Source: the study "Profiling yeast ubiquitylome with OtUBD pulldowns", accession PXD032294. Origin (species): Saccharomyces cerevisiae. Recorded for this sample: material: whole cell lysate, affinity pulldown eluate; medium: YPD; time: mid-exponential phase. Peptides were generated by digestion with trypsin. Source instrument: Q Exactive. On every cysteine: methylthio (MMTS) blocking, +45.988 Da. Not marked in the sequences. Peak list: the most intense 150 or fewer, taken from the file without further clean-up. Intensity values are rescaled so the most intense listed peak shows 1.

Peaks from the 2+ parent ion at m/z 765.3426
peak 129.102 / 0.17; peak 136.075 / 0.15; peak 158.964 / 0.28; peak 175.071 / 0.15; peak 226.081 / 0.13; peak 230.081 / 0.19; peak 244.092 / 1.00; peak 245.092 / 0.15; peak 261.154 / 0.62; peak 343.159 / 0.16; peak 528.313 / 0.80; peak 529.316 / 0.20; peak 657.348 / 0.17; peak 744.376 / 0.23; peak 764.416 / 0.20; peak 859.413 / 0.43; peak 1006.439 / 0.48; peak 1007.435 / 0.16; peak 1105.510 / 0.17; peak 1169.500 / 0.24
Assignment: SSSVYM(ox)DSEPAVNK
Confidence in the match: 0.99
Modifications: oxidation on M6
Mass error: -0.6 ppm
Bonds covered: 8 of 13
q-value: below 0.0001
Species: Saccharomyces cerevisiae
Precursor neutral mass: 1528.671 Da
Labelled peaks:
- y1-H2O+, 129.102
- imm(Y), 136.075
- b2+, 175.071
- b3-H2O+, 244.092
- y2+, 261.154
- b4-H2O+, 343.159
- y5+, 528.313
- y5+ iso1, 529.316
- y6+, 657.348
- y7+, 744.376
- y8+, 859.413
- y9+, 1006.439
- y9+ iso1, 1007.435
- y10-CH4SO+, 1105.510
- y10+, 1169.500